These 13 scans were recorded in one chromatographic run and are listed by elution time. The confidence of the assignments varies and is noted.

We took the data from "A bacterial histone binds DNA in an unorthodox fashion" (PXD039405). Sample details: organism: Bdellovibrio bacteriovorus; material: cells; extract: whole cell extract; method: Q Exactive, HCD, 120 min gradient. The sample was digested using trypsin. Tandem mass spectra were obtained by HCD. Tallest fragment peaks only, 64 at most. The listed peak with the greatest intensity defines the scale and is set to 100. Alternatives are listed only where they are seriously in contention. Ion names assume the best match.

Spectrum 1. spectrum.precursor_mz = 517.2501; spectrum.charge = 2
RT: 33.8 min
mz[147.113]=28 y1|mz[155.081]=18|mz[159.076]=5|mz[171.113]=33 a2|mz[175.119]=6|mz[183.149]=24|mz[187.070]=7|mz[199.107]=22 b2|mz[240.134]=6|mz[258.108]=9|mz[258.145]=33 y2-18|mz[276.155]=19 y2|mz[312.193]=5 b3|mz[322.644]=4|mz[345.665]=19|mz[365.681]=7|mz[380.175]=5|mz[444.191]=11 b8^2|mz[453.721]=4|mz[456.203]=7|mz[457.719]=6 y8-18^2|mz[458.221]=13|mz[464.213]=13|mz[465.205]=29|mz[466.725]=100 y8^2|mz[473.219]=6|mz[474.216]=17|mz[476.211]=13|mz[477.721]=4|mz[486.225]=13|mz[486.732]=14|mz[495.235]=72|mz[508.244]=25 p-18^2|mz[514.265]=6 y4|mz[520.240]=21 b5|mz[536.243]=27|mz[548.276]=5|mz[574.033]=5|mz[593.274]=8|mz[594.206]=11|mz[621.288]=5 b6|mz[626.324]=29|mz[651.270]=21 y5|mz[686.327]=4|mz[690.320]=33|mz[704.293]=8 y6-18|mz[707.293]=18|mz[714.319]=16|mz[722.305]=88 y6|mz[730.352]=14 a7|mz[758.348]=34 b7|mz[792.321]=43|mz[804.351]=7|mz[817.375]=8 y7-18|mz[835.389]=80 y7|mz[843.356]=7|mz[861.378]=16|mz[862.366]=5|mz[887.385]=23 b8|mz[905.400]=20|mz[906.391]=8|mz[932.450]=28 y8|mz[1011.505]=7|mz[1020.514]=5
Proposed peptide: TPLADTHEK and a sodium ion in place of a proton (+21.982 Da), position not fixed by the fragments
Match confidence: 90%
Next best: none
Protein match: Aminomethyltransferase (gcvT, Q6MQ03)
Neutral mass: 1032.486 Da

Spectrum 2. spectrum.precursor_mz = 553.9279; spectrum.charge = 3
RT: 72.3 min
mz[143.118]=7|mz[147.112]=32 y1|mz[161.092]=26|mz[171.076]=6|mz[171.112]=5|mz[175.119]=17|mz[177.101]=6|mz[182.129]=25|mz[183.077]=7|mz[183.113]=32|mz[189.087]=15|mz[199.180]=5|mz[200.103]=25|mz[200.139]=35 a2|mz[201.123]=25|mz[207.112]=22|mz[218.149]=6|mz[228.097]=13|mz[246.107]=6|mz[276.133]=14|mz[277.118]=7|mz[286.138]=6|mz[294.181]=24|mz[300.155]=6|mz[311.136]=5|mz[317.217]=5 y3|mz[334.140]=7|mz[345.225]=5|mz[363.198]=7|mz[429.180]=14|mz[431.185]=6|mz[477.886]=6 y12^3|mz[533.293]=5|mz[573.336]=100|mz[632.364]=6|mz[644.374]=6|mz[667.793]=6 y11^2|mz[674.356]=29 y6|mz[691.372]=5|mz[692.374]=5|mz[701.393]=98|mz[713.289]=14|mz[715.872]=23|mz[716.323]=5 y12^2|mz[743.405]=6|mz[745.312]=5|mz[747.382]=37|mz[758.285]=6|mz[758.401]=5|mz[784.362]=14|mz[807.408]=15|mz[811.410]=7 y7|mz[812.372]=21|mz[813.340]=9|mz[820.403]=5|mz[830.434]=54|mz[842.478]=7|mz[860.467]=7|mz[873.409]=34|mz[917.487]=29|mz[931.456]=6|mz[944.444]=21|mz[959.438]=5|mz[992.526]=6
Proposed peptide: QVPSC[Carbamidomethyl]EFHPMEAVK with an M+1 precursor
Match confidence: 70%
Next best: none
Neutral mass: 1658.762 Da (M+1 peak)

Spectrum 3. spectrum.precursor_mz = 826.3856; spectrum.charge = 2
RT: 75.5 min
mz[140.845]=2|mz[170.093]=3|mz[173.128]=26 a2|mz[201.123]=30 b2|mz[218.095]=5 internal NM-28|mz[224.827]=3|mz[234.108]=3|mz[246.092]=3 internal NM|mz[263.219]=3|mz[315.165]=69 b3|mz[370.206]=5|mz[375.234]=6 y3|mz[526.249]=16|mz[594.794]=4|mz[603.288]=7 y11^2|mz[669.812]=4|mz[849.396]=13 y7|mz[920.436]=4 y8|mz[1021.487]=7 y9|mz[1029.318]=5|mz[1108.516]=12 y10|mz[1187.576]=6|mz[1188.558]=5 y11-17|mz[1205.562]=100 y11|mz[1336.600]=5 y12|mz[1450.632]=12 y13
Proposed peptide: TVNMPSTATEEDISR with an M+1 precursor
Match confidence: 99%
Next best: none
Chemical formula: C66H111N19O28S
Explained intensity: 85%
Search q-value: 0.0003
Protein match: Vitamin B12-dependent ribonucleotide reductase (nrdJ, Q6MNP6)
Neutral mass: 1650.757 Da (M+1 peak)

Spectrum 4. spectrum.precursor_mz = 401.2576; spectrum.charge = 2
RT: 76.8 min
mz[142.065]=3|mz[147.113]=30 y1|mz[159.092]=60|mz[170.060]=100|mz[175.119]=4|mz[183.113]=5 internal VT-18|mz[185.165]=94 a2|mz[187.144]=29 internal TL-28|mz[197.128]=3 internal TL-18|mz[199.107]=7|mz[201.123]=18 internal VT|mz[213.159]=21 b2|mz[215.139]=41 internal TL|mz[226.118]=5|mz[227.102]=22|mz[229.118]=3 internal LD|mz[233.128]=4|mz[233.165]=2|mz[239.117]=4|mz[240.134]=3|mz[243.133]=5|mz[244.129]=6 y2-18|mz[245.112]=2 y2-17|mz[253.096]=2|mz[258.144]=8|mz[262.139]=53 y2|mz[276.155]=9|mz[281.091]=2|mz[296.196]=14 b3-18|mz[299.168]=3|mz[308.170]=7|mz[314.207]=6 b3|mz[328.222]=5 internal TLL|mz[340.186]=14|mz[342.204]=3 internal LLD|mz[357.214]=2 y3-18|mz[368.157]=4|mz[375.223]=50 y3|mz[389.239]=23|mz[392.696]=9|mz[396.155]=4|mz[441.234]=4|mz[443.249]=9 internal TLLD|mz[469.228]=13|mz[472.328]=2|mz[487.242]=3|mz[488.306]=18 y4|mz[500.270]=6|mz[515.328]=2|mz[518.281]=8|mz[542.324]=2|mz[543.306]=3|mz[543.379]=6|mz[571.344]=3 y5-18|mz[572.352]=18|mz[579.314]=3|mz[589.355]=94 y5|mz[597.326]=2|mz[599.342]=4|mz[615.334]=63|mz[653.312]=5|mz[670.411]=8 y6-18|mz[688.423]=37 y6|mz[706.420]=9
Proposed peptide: IVTLLDK
Match confidence: 99%
Next best: none
Chemical formula: C37H68N8O11
Precursor error: -0.1 ppm
Explained intensity: 55%
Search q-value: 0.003
Neutral mass: 800.501 Da

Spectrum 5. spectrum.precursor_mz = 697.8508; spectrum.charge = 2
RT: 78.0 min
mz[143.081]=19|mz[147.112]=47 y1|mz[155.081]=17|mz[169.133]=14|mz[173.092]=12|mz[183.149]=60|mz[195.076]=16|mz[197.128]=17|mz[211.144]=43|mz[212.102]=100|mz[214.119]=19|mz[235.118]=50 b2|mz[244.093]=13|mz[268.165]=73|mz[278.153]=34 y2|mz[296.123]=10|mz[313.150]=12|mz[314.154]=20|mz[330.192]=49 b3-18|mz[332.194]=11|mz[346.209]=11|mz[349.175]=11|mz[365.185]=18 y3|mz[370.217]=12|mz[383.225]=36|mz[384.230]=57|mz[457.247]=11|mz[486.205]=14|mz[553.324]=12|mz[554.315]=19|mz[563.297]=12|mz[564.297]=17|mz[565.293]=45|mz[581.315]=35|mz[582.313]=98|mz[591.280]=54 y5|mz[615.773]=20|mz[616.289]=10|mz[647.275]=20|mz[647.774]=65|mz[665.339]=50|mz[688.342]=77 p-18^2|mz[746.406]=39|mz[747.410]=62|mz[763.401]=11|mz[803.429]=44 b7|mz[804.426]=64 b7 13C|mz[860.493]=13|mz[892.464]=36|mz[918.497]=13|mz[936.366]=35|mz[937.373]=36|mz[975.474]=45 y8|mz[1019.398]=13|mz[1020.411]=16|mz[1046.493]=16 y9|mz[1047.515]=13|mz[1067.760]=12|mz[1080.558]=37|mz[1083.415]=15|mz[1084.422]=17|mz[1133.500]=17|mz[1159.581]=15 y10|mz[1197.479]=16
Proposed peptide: HPLAPTWPESMK with an M+1 precursor
Match confidence: 99%
Next best: none
Chemical formula: C64H96N16O17S
Explained intensity: 27%
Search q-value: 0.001
Protein match: Activator of Hsp90 ATPase homologue 1/2-like C-terminal domain-containing protein (B9G79_01250, A0A1Z3N489)
Neutral mass: 1393.687 Da (M+1 peak)

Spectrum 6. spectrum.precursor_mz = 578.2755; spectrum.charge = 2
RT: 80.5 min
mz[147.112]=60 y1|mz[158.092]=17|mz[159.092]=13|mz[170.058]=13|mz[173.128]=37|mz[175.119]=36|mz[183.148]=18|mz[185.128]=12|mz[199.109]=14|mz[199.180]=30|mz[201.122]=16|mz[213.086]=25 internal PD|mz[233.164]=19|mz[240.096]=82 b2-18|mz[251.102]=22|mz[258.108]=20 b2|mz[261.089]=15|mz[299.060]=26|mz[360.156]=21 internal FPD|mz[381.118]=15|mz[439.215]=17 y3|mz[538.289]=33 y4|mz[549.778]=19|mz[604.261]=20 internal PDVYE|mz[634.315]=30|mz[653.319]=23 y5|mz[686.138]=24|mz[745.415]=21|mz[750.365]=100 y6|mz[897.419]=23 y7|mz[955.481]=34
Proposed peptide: EQFPDVYEK with an M+1 precursor
Match confidence: 99%
Next best: none
Chemical formula: C53H75N11O18
Explained intensity: 50%
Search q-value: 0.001
Protein match: Phosphonates-binding protein (phnD, Q6MQZ9)
Neutral mass: 1154.536 Da (M+1 peak)

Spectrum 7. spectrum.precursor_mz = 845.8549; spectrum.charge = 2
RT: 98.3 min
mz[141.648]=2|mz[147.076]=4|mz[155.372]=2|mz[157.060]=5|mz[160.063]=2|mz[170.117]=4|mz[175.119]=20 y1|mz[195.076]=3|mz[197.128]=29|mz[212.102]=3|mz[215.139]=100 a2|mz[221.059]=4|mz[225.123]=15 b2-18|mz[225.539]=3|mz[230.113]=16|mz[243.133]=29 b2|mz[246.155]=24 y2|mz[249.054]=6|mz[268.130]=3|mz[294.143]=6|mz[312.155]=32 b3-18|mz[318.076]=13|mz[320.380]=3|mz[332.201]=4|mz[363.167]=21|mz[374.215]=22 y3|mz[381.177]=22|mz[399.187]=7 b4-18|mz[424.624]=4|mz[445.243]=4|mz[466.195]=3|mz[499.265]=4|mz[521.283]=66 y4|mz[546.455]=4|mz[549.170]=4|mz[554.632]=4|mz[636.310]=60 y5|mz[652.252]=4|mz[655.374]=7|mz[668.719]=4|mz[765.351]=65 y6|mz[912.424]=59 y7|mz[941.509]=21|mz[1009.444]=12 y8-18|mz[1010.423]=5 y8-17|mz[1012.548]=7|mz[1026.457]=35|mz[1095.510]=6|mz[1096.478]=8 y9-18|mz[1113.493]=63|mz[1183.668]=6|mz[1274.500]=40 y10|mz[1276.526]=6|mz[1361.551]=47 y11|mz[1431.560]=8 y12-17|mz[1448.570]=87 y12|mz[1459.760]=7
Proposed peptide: EISSC[Carbamidomethyl]SN[Deamidated]FEDFQAR
Match confidence: 50%
Next best: none
Neutral mass: 1689.695 Da

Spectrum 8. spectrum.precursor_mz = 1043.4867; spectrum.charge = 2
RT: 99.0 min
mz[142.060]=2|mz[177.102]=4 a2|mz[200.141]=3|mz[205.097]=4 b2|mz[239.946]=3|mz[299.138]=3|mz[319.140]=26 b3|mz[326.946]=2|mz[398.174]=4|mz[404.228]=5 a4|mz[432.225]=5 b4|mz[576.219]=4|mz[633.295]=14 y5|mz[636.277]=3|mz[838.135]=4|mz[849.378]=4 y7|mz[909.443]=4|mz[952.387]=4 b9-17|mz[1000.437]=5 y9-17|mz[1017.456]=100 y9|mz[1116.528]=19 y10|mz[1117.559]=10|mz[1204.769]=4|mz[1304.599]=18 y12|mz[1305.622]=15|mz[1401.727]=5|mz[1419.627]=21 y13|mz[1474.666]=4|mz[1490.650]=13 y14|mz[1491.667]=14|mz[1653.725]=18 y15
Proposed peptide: GFNIYADSTVPATDESQNR with an M+1 precursor
Match confidence: 99%
Next best: none
Chemical formula: C88H133N25O34
Explained intensity: 75%
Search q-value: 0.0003
Protein match: Maltoporin (B9G79_12595, A0A1Z3NA43)
Neutral mass: 2084.959 Da (M+1 peak)

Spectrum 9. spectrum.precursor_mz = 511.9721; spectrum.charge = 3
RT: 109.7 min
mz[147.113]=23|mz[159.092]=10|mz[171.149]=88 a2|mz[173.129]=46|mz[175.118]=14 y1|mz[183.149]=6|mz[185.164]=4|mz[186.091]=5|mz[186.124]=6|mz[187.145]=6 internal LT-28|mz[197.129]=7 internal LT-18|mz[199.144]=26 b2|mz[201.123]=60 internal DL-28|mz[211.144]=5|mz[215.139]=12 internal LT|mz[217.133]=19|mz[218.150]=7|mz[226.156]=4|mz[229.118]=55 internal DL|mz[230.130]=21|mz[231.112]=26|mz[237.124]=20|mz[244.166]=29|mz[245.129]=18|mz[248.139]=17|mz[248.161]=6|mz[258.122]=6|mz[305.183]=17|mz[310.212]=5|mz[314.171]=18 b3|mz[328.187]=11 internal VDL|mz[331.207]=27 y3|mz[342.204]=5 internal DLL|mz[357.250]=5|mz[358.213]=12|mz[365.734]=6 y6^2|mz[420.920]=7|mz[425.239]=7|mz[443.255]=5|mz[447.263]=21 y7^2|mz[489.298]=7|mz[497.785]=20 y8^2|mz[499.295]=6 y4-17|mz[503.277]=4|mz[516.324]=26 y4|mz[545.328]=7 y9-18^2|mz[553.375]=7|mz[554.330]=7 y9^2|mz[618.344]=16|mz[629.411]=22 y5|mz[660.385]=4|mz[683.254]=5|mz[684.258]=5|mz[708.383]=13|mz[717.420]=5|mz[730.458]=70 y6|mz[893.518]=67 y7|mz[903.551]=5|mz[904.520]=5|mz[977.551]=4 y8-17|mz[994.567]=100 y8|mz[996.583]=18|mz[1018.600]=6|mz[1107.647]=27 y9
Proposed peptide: VVDLLTYTIK[Carbamidomethyl]GVR
Match confidence: 75%
Next best: none
Neutral mass: 1532.894 Da

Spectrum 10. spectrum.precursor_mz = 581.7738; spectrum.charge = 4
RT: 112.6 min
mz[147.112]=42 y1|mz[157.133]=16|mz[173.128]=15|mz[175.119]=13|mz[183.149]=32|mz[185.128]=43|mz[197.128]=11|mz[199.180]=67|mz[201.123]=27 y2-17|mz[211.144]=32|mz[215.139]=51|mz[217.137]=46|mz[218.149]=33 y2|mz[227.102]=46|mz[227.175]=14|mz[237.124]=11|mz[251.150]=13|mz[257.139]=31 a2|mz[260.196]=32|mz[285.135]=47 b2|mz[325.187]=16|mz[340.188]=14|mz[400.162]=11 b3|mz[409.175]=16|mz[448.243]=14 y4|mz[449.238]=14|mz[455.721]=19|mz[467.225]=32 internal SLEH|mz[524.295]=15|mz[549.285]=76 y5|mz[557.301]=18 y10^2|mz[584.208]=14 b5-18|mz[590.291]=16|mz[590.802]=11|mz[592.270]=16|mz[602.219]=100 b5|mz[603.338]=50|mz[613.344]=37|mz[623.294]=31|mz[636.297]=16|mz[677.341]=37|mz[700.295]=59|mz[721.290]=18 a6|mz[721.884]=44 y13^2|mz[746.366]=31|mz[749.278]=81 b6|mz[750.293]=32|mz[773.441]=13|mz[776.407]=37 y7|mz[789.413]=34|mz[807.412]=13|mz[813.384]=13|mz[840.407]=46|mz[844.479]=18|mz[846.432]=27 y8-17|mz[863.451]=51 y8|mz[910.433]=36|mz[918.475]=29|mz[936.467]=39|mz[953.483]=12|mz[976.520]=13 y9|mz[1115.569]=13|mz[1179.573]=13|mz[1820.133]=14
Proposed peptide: HFDSDFMSLEHISNITTEAK with an M+2 precursor
Match confidence: 99%
Next best: none
Chemical formula: C101H152N26O35S
Explained intensity: 38%
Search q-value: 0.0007
Protein match: Aspartate aminotransferase (B9G79_11495, A0A1Z3N9M2)
Neutral mass: 2323.066 Da (M+2 peak)

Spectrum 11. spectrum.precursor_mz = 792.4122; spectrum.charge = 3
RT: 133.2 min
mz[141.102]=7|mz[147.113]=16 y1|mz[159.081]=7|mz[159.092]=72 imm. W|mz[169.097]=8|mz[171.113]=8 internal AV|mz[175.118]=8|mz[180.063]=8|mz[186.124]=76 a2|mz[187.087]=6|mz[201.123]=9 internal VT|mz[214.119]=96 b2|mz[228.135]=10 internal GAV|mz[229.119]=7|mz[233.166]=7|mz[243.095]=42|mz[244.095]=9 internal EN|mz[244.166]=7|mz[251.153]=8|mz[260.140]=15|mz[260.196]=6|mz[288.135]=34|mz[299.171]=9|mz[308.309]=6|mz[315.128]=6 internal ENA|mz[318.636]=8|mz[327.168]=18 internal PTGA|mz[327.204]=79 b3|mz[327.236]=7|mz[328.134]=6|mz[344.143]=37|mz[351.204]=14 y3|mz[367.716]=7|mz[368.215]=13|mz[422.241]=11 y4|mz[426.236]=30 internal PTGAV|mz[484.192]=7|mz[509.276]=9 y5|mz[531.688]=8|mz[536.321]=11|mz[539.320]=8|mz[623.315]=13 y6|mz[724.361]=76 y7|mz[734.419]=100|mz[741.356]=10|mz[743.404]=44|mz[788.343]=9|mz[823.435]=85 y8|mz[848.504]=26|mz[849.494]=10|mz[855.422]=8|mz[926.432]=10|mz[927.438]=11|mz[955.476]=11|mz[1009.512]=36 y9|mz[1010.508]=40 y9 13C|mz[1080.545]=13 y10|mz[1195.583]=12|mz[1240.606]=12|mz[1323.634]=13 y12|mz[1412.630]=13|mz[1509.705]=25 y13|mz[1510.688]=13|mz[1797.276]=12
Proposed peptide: NVILPTGAVWENAWVTNSAGFK with an M+1 precursor
Match confidence: 99%
Next best: none
Chemical formula: C110H164N28O31
Explained intensity: 56%
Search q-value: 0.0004
Protein match: Putative extracellular serine protease (Bd0376, Q6MQT4)
Neutral mass: 2374.215 Da (M+1 peak)

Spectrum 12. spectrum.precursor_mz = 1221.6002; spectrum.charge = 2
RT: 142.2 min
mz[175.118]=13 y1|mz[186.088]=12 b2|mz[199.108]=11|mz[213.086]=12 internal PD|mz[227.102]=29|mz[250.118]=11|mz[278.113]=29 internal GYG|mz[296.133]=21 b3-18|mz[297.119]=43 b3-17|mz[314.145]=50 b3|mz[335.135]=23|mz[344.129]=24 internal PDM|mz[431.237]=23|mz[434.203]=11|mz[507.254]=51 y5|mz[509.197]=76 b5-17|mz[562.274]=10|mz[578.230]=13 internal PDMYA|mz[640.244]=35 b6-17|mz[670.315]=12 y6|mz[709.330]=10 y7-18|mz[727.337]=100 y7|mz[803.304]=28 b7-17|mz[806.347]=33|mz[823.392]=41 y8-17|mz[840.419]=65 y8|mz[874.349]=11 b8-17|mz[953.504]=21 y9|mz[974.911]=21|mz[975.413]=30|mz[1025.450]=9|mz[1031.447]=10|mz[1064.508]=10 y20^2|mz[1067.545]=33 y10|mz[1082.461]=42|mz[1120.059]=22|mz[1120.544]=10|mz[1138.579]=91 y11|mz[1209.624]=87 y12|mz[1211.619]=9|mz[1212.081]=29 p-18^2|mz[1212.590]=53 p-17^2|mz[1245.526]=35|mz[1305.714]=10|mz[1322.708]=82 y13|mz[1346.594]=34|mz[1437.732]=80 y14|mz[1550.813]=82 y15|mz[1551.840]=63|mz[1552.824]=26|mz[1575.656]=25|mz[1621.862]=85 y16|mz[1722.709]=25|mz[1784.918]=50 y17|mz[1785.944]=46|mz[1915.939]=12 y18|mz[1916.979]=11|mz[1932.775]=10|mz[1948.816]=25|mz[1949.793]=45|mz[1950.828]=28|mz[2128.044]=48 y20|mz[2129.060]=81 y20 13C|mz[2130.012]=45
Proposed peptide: QGQPDMYALDLAANILGYGTSSR with an M+1 precursor
Match confidence: 90%
Next best: none
Chemical formula: C105H165N29O36S
Explained intensity: 67%
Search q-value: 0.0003
Protein match: Peptidase M16 (B9G79_13250, A0A1Z3NAJ0)
Neutral mass: 2441.186 Da (M+1 peak)

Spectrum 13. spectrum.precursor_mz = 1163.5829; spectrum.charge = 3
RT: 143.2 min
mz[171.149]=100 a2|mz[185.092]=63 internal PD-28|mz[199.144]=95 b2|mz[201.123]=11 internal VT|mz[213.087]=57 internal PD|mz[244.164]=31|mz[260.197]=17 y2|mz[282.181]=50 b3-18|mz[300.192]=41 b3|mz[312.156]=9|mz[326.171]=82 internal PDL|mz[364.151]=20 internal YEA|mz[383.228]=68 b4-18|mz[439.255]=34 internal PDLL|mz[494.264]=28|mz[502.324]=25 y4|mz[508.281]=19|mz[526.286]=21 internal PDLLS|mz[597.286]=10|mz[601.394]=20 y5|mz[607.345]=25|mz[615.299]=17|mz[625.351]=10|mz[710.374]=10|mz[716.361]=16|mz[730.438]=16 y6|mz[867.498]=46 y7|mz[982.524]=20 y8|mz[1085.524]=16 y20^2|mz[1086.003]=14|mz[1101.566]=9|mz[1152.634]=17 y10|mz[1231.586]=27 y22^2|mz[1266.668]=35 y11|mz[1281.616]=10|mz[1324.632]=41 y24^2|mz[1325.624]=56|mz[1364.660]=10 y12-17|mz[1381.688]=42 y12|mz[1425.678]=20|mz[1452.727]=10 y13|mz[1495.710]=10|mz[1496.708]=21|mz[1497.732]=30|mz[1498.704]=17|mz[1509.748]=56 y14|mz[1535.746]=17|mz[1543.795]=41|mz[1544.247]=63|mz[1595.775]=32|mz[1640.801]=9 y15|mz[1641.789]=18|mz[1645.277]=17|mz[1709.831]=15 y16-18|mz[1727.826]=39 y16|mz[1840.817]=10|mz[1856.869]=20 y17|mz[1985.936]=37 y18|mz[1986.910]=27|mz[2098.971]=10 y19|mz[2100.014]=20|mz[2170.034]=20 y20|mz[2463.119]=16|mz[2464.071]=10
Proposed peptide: VVTTPDLLSVYEAIEESMGADNGLDHEVEILK with an M+2 precursor
Match confidence: 99%
Next best: none
Chemical formula: C152H244N36O55S
Explained intensity: 65%
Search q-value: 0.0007
Protein match: Uncharacterized protein (B9G79_14155, A0A1Z3NAY0)
Neutral mass: 3487.727 Da (M+2 peak)